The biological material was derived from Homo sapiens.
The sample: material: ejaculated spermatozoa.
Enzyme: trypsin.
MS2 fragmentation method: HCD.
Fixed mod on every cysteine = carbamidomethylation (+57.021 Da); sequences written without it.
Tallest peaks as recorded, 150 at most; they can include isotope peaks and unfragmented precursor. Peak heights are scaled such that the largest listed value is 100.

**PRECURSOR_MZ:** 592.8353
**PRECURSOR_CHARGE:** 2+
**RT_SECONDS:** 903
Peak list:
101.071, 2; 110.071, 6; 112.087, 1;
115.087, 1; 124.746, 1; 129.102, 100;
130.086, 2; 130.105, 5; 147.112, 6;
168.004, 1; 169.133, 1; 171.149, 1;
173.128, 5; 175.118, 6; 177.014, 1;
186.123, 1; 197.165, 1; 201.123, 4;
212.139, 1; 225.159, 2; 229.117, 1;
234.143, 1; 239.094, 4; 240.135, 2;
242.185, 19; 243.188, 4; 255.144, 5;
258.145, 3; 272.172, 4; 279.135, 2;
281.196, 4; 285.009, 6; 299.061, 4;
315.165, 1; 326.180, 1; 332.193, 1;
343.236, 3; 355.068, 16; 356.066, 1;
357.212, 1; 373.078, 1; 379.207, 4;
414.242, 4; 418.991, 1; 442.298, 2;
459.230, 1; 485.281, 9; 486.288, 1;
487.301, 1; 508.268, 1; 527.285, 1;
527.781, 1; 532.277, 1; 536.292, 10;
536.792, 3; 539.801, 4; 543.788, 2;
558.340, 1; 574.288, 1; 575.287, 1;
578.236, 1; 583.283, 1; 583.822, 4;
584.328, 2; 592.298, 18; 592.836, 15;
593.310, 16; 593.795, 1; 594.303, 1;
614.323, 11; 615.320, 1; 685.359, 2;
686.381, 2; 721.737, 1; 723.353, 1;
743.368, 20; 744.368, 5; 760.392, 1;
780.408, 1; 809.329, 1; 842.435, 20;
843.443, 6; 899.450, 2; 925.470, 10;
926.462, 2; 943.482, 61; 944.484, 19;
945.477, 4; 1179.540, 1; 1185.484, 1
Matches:
#1 LKTVEEAAAPR (near certain)
Mods: none
Chemical formula: C51H89N15O17
Calculated mass: 1183.6561 Da
Mass error: -0.0 ppm
Bond coverage: 9 of 10
From protein: Calcium/calmodulin-dependent protein kinase type IV (CAMK4, Q16566)
Residues: 441-451
Species: Homo sapiens
Neutral mass: 1183.656 Da
Fragment ions: 112.087 (imm R-NH3); 173.128 (TV-CO internal); 175.118 (y1); 201.123 (TV internal); 225.159 (b2-NH3); 229.117 (VE internal); 240.135 (AAP internal); 242.185 (b2); 243.188 (b2 isotope); 255.144 (y2-NH3); 272.172 (y2); 326.180 (y3-NH3); 343.236 (b3); 414.242 (y4); 442.298 (b4); 485.281 (y5); 486.288 (y5 isotope); 527.285 (y10-H2O++); 527.781 (y10-H2O++ isotope); 536.292 (y10++); 536.792 (y10++ isotope); 583.822 (p-H2O++); 584.328 (p-H2O++ isotope); 592.836 (p++); 614.323 (y6); 743.368 (y7); 744.368 (y7 isotope); 842.435 (y8); 843.443 (y8 isotope); 925.470 (y9-H2O); 943.482 (y9); 944.484 (y9 isotope)